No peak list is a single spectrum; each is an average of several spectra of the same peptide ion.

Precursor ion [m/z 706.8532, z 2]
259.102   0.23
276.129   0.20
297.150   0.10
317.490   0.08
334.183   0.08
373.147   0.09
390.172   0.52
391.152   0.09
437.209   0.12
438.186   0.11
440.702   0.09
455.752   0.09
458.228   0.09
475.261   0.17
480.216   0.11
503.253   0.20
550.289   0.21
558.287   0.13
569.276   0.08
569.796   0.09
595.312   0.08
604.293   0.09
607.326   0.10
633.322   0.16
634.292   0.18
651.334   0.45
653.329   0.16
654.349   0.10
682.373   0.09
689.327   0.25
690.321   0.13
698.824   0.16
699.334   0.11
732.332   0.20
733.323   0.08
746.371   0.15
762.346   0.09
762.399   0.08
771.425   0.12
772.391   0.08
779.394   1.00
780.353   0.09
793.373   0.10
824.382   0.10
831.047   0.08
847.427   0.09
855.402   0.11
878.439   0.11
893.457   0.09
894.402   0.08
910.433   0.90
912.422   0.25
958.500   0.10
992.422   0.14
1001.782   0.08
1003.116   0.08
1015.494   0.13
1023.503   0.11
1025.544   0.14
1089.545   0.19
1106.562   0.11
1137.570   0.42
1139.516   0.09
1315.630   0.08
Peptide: FQNLMQTLDFR, high
Bonds covered: 7 of 10; Order not fixed by the main ion series: F1-Q2, D9-R11
What each peak is: 437.21: y3 | 550.29: y4 | 651.33: y5 | 779.39: y6 | 910.43: y7 | 1023.50: y8 | 1137.57: y9 | 569.28: y9++ | 276.13: b2 | 390.17: b3 | 503.25: b4 | 634.29: b5 | 762.35: b6 | 259.10: b2-NH3 | 373.15: b3-NH3 | 475.26: a4

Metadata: The sample was taken from Zea mays. Fragmentation was done with CID.